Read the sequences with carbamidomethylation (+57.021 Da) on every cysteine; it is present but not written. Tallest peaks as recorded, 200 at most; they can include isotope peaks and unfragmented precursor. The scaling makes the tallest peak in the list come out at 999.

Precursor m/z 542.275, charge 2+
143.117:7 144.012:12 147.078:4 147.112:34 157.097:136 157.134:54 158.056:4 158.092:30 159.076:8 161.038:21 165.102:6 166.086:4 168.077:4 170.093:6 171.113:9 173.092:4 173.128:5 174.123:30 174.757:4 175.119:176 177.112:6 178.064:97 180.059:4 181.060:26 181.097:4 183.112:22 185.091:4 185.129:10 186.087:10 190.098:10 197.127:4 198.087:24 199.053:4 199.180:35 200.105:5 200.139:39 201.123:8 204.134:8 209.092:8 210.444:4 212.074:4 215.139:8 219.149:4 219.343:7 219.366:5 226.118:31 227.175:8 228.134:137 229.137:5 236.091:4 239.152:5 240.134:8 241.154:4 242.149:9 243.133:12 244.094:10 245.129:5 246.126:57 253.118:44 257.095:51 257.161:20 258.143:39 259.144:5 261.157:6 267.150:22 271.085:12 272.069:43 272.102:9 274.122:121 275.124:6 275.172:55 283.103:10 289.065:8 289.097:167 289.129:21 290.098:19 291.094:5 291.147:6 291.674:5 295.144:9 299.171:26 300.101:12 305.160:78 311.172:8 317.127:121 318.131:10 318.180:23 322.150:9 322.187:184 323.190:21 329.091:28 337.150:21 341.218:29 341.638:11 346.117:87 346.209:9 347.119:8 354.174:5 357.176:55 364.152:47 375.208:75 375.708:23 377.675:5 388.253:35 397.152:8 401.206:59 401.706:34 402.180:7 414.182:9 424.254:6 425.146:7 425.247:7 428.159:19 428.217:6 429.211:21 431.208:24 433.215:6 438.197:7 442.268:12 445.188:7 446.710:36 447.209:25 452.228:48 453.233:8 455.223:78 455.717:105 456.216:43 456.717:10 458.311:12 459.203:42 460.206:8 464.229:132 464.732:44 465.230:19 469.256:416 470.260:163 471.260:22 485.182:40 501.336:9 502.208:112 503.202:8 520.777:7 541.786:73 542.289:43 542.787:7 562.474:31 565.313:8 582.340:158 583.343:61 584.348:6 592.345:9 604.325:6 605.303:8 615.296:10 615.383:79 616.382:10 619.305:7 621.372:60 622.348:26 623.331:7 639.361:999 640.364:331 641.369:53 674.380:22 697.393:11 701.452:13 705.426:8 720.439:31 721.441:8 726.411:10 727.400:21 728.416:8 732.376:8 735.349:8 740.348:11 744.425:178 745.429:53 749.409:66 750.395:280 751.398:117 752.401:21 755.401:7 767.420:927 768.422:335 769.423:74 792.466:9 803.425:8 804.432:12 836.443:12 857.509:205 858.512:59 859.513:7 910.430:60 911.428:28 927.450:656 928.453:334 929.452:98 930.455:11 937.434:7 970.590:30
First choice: (carb)-LCQGLFFR, 0.99
Mods: carbamylation on the N-terminus
Protein match: Hypoxia up-regulated protein 1 (HYOU1, Q9Y4L1)
Taxon: Homo sapiens
Identified fragments:
internal GL-28 143.117
b1 157.097
y1-17 158.092
internal GL 171.113
y1 175.119
internal QG 186.087
internal FF-28 267.150
internal CQ 289.097
a2 289.129
internal CQ 13C 290.098
y4(2+) 291.674
internal FF 295.144
internal QGL 299.171
y2-17 305.160
b2 317.127
b2 13C 318.131
internal GLF 318.180
y2 322.187
y2 13C 323.190
internal CQG 346.117
internal CQG 13C 347.119
b3-17 428.159
b3 445.188
y3-17 452.228
y3-17 13C 453.233
y7-17(2+) 455.717
y7-17(2+) 13C 456.216
y7-17(2+) 13C2 456.717
internal CQGL 459.203
internal CQGL 13C 460.206
y7(2+) 464.229
y7(2+) 13C 464.732
y7(2+) 13C2 465.230
y3 469.256
y3 13C 470.260
y3 13C2 471.260
b4-17 485.182
b4 502.208
y4-17 565.313
y4 582.340
y4 13C 583.343
y4 13C2 584.348
b5 615.296
y5 639.361
y5 13C 640.364
y5 13C2 641.369
y6-17 750.395
y6-17 13C 751.398
y6-17 13C2 752.401
y6 767.420
y6 13C 768.422
y6 13C2 769.423
y7-17 910.430
y7-17 13C 911.428
y7 927.450
y7 13C 928.453
y7 13C2 929.452
y7 13C3 930.455

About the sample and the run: Taxon: Homo sapiens. Sample conditions: strain: NB4; material: cells; medium: RPMI-1640; method: label-free nanoLC-MS/MS, Q Exactive, Top10 HCD. The protease used was trypsin. Acquired with HCD fragmentation.